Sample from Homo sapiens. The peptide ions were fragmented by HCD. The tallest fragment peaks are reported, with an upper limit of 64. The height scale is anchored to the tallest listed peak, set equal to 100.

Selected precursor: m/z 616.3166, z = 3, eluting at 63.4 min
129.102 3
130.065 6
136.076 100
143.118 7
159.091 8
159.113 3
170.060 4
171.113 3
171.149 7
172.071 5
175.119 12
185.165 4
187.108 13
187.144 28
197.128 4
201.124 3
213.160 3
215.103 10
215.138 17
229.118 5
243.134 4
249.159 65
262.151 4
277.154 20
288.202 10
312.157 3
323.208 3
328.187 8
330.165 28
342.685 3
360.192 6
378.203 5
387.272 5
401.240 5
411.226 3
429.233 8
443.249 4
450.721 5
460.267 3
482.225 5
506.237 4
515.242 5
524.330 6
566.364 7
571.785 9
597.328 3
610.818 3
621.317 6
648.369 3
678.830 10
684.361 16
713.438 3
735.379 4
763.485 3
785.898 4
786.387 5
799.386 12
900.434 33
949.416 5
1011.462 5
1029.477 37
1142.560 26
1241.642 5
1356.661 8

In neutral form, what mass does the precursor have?
1845.928 Da; that is (m/z − 1.00728) times 3.

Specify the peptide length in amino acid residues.
Residues: 15.

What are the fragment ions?
175.119 = y1; 288.202 = y2; 387.272 = y3; 524.330 = y4; 684.361 = y5; 342.685 = y5++; 799.386 = y6; 900.434 = y7; 450.721 = y7++; 1029.477 = y8; 515.242 = y8++; 1142.560 = y9; 571.785 = y9++; 621.317 = y10++; 1356.661 = y11; 678.830 = y11++; 735.379 = y12++; 785.898 = y13++; 277.154 = b2; 378.203 = b3; 1011.462 = y8-H2O; 506.237 = y8-H2O++; 360.192 = b3-H2O; 249.159 = a2; 185.165 = VL-CO internal; 187.108 = DV-CO internal; 187.144 = LT-CO internal; 197.128 = LT-H2O internal; 201.124 = LD-CO internal; 213.160 = VL internal; 215.103 = DV internal; 215.138 = LT internal; 229.118 = LD internal; 243.134 = LE internal; 312.157 = TLD-H2O internal; 328.187 = LDV internal; 330.165 = TLD internal; 429.233 = TLDV internal; 443.249 = LTLD internal; 136.076 = Imm-Y

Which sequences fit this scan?
YLTLDVLETDC(cam)HVLR 0.99

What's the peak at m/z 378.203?
It is b3 at m/z 378.203: the first 3 residues (YLT), charge 1+.

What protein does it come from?
Fetuin-B (FETUB, Q9UGM5), residues 83 to 97.

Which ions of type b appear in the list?
b2 and b3.